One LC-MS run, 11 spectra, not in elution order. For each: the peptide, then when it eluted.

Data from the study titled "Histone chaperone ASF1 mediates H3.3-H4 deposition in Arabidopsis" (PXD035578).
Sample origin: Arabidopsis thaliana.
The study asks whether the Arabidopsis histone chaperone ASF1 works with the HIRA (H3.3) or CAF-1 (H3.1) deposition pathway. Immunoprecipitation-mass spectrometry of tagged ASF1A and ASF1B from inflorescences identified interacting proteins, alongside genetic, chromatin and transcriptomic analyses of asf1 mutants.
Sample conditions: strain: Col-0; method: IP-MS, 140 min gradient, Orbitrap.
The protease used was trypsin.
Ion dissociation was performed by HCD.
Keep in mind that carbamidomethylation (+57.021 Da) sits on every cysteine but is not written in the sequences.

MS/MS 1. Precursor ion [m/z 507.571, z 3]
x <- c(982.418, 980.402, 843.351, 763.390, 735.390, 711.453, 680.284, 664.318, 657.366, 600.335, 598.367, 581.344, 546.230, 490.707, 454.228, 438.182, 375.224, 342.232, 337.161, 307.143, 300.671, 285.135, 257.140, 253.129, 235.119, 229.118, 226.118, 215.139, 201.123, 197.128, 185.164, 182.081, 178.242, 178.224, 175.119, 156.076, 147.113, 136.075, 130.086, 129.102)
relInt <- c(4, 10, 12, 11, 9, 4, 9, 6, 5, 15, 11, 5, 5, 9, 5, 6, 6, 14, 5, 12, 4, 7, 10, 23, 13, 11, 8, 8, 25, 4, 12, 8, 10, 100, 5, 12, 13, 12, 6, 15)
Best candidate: VEIAQHYNQMCK
Probability: 99%
Peak annotations: 201.123 = a(2), 129.102 = y(1)-H2O, 147.113 = y(1), 843.351 = y(6), 136.075 = immonium Y, 307.143 = y(2), 229.118 = b(2), 980.402 = y(7), 680.284 = y(5), 490.707 = y(7)^2, 438.182 = y(3), 130.086 = y(1)-NH3, 337.161 = int AQH
Elution time: 29.8 minutes

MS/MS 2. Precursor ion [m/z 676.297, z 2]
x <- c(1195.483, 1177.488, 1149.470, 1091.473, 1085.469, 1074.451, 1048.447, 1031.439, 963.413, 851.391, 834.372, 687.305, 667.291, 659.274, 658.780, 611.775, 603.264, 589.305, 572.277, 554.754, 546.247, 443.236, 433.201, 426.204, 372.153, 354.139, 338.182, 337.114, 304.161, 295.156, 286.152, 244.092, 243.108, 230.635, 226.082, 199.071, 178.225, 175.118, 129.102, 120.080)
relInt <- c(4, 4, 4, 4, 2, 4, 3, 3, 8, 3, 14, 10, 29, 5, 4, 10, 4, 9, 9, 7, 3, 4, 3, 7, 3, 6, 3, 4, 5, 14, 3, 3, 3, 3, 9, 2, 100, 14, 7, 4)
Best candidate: ENQEFDERER
Probability: 99%
Peak annotations: 667.291 = precursor-H2O^2, 175.118 = y(1), 834.372 = y(6)-NH3, 611.775 = y(9)^2, 687.305 = y(5)-NH3, 589.305 = y(4), 226.082 = b(2)-H2O, 572.277 = y(4)-NH3, 963.413 = y(7)-NH3, 426.204 = y(6)^2, 554.754 = y(8)^2, 354.139 = b(3)-H2O, 304.161 = y(2), 1091.473 = y(8)-NH3, 120.080 = immonium F, 603.264 = y(9)-NH3^2, 1177.488 = b(9), 443.236 = y(3)-NH3, 243.108 = int NQ, 286.152 = y(2)-H2O, 546.247 = y(8)-NH3^2, 851.391 = y(6), 244.092 = b(2), 372.153 = b(3)
Elution time: 13.8 minutes

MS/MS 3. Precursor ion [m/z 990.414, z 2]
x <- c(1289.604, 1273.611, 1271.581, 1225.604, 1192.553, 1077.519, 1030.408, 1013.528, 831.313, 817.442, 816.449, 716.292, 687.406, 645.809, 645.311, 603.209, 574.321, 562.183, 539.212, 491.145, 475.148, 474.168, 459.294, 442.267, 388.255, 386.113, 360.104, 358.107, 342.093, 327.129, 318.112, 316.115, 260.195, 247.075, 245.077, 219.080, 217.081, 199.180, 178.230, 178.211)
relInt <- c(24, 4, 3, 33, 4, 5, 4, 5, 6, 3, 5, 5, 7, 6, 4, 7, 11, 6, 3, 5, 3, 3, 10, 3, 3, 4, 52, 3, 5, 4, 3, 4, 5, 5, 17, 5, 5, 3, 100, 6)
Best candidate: DEDMAEPDNM[Oxidation]EIDAQIK
Probability: 99%
Peak annotations: 360.104 = b(3), 1225.604 = y(11)-CH4SO, 1289.604 = y(11), 245.077 = b(2), 574.321 = y(5), 459.294 = y(4), 603.209 = int PDNM[Oxidation]E, 687.406 = y(6), 562.183 = b(5), 260.195 = y(2), 1077.519 = y(9), 217.081 = a(2), 342.093 = b(3)-H2O, 247.075 = int DM, 716.292 = int PDNM[Oxidation]EI, 1013.528 = y(9)-CH4SO, 816.449 = y(7), 219.080 = int DM-CO, 491.145 = b(4), 327.129 = int PDN, 645.311 = y(11)^2, 1192.553 = y(10), 1271.581 = y(11)-H2O, 318.112 = int DMA, 442.267 = y(4)-NH3, 474.168 = int PDNM[Oxidation], 388.255 = y(3)
Elution time: 62.1 minutes

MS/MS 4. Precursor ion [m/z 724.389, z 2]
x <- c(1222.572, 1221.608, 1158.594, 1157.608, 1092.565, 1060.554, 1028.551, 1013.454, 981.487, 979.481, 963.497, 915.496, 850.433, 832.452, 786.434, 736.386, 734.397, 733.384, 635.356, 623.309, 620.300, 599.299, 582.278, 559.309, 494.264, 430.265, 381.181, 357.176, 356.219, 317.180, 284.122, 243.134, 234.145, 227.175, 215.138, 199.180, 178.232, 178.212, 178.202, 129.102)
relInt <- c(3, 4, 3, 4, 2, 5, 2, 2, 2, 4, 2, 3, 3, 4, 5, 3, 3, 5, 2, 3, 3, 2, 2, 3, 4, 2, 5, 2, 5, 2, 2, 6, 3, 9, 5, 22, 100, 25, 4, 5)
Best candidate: LIELENLELM[Oxidation]SK
Probability: 99%
Peak annotations: 199.180 = a(2), 227.175 = b(2), 381.181 = y(3), 129.102 = y(1)-H2O, 356.219 = b(3), 786.434 = y(7)-CH4SO, 979.481 = y(8), 1221.608 = y(10), 494.264 = y(4), 1157.608 = y(10)-CH4SO, 623.309 = y(5), 559.309 = y(5)-CH4SO, 736.386 = y(6), 850.433 = y(7), 234.145 = y(2), 1092.565 = y(9), 317.180 = y(3)-CH4SO, 430.265 = y(4)-CH4SO, 357.176 = int LEN
Elution time: 93.6 minutes

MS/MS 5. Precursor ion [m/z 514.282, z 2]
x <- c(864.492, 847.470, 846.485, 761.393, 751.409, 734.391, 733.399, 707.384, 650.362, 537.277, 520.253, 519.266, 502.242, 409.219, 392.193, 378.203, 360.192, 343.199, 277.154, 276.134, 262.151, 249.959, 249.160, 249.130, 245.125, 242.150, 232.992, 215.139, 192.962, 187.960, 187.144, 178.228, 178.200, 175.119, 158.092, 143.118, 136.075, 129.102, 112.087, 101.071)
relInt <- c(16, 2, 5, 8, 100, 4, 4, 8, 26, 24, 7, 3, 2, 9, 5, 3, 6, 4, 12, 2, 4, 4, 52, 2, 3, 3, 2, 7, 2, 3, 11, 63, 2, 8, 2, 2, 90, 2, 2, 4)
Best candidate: YLTLQFSR
Probability: 99%
Peak annotations: 751.409 = y(6), 136.075 = immonium Y, 249.160 = a(2), 650.362 = y(5), 537.277 = y(4), 864.492 = y(7), 277.154 = b(2), 187.144 = int LT-CO, 409.219 = y(3), 175.119 = y(1), 215.139 = int LT, 520.253 = y(4)-NH3, 360.192 = b(3)-H2O, 392.193 = y(3)-NH3, 846.485 = y(7)-H2O, 262.151 = y(2), 733.399 = y(6)-H2O, 101.071 = immonium Q, 343.199 = int TLQ, 378.203 = b(3), 519.266 = y(4)-H2O, 242.150 = int LQ, 245.125 = y(2)-NH3, 276.134 = int QF, 158.092 = y(1)-NH3, 847.470 = y(7)-NH3, 112.087 = immonium R-NH3
Elution time: 73.9 minutes

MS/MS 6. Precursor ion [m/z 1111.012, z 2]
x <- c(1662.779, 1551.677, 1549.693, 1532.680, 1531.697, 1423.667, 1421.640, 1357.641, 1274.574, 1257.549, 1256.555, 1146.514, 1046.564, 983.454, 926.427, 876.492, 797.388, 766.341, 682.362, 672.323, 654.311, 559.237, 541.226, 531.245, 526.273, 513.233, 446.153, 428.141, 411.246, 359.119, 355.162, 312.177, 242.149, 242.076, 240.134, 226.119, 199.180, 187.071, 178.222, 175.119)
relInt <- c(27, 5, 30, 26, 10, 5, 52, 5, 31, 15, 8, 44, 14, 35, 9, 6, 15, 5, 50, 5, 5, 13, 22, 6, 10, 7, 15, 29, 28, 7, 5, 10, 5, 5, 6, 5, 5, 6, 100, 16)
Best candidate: DADGSIIQFQYGEDGVDVHR
Probability: 99%
Peak annotations: 1421.640 = y(12), 682.362 = y(6), 1146.514 = y(10), 983.454 = y(9), 1274.574 = y(11), 1549.693 = y(13), 428.141 = b(5)-H2O, 411.246 = y(3), 1662.779 = y(14), 1532.680 = y(13)-NH3, 541.226 = b(6)-H2O, 175.119 = y(1), 446.153 = b(5), 797.388 = y(7), 1257.549 = y(11)-NH3, 559.237 = b(6), 312.177 = y(2), 1531.697 = y(13)-H2O, 526.273 = y(4), 926.427 = y(8), 1256.555 = y(11)-H2O, 359.119 = b(4), 187.071 = b(2), 672.323 = b(7), 766.341 = y(13)-H2O^2, 242.149 = int IQ, 654.311 = b(7)-H2O
Elution time: 86.7 minutes

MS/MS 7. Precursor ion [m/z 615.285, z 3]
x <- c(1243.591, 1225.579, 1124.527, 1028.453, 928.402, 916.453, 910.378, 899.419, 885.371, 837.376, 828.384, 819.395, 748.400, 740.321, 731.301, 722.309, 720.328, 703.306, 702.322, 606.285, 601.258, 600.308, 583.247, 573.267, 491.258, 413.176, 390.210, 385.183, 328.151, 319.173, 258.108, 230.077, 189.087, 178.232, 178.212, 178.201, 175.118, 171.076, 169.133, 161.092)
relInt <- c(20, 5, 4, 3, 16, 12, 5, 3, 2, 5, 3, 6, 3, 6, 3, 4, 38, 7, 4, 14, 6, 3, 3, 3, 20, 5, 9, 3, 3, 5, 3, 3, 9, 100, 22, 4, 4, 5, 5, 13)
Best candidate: STSSTHPTEPVNDTASGR
Probability: 99%
Peak annotations: 720.328 = y(7), 1243.591 = y(12), 491.258 = y(5), 928.402 = b(9), 606.285 = y(6), 161.092 = a(2), 916.453 = y(9), 390.210 = y(4), 189.087 = b(2), 703.306 = y(7)-NH3, 601.258 = b(6), 819.395 = y(8), 413.176 = int SSTH, 319.173 = y(3), 1225.579 = y(12)-H2O, 171.076 = b(2)-H2O, 702.322 = y(7)-H2O, 175.118 = y(1), 1124.527 = b(11), 573.267 = a(6), 828.384 = y(16)^2, 258.108 = b(3)-H2O, 230.077 = int ND, 899.419 = y(9)-NH3, 583.247 = b(6)-H2O, 328.151 = int PTE
Elution time: 13.0 minutes

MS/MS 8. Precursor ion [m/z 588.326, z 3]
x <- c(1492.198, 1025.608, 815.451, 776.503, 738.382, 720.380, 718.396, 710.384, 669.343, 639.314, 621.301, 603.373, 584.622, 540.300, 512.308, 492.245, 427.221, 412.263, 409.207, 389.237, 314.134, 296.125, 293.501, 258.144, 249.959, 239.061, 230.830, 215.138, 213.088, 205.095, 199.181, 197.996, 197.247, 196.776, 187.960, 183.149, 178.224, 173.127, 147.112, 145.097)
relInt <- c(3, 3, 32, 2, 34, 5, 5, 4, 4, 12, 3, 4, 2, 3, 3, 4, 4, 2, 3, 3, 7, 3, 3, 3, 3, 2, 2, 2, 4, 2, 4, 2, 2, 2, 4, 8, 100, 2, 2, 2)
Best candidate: KFESFVPIPDTLLEK
Probability: 99%
Peak annotations: 738.382 = b(6), 815.451 = y(7), 639.314 = b(5), 314.134 = int PDT, 718.396 = y(6), 603.373 = y(5), 710.384 = a(6), 669.343 = int PDTLLE, 427.221 = int IPDT, 492.245 = b(4), 389.237 = y(3), 296.125 = int PDT-H2O, 258.144 = y(2)-H2O, 621.301 = b(5)-H2O, 540.300 = int PDTLL, 147.112 = y(1)
Elution time: 110.3 minutes

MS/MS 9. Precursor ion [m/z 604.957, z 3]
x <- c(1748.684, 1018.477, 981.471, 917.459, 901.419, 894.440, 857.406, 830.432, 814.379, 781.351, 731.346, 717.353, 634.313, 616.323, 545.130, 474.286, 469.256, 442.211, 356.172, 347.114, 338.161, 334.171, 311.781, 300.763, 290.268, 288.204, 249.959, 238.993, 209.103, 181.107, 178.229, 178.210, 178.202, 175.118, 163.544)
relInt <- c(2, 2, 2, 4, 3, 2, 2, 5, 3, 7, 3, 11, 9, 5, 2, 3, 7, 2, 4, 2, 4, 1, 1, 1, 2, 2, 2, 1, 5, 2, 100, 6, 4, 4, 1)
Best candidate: HAFLFDTSLM[Oxidation]CWLR
Probability: 99%
Peak annotations: 717.353 = y(5)-CH4SO, 634.313 = y(4), 469.256 = b(4), 781.351 = y(5), 209.103 = b(2), 616.323 = b(5), 830.432 = y(6)-CH4SO, 356.172 = b(3), 175.118 = y(1), 338.161 = b(3)-H2O, 814.379 = b(7)-H2O, 731.346 = b(6), 474.286 = y(3), 901.419 = b(8)-H2O, 181.107 = a(2), 894.440 = y(6), 981.471 = y(7), 288.204 = y(2)
Elution time: 123.6 minutes

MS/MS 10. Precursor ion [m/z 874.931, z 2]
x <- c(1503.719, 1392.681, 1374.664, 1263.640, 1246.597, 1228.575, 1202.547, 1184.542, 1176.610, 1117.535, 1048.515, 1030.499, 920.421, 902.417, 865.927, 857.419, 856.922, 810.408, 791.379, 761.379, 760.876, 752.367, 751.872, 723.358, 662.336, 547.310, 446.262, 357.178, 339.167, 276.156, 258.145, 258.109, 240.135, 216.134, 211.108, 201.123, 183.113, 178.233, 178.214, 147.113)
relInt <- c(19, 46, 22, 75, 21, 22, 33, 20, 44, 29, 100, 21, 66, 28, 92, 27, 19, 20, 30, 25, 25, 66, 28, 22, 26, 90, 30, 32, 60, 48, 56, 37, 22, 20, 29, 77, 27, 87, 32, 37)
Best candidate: EVQESKKEEDTGLEK
Probability: 99%
Peak annotations: 1048.515 = y(9), 865.927 = precursor-H2O^2, 547.310 = y(5), 201.123 = a(2), 1263.640 = y(11), 920.421 = y(8), 752.367 = y(13)-NH3^2, 339.167 = b(3)-H2O, 258.145 = y(2)-H2O, 276.156 = y(2), 1392.681 = y(12), 1176.610 = y(10), 147.113 = y(1), 258.109 = int QE, 1202.547 = b(10), 357.178 = b(3), 791.379 = y(7), 446.262 = y(4), 211.108 = b(2)-H2O, 751.872 = y(13)-H2O^2, 902.417 = y(8)-H2O, 662.336 = y(6), 761.379 = y(13)^2 iso1, 760.876 = y(13)^2, 1374.664 = y(12)-H2O, 1030.499 = y(9)-H2O, 216.134 = int SK, 1184.542 = b(10)-H2O, 810.408 = y(14)^2, 1503.719 = y(13)-NH3
Elution time: 10.6 minutes

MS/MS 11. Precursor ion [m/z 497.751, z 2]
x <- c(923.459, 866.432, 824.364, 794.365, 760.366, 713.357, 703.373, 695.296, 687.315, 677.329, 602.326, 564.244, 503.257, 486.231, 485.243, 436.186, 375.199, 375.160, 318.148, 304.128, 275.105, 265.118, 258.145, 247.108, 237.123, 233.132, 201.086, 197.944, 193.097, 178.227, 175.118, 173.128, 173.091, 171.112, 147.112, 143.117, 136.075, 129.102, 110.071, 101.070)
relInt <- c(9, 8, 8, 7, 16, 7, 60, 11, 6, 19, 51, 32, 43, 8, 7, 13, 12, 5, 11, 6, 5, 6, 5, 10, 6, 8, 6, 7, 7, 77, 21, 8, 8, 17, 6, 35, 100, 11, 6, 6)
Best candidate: AGYTVQAER
Probability: 99%
Peak annotations: 136.075 = immonium Y, 703.373 = y(6), 602.326 = y(5), 503.257 = y(4), 175.118 = y(1), 375.199 = y(3), 247.108 = int YT-H2O, 923.459 = y(8), 866.432 = y(7), 486.231 = y(4)-NH3, 173.091 = int AE-CO, 485.243 = y(4)-H2O, 101.070 = a(2), 201.086 = int AE, 237.123 = int YT-CO, 265.118 = int YT
Likely interfering peptide: AVM[Oxidation]IGACEK, charge 2, m/z 497.74; its peaks: 147.112 = y(1), 171.112 = b(2), 318.148 = b(3), 436.186 = y(3), 564.244 = y(5), 677.329 = y(6), 824.364 = y(7)
Elution time: 18.9 minutes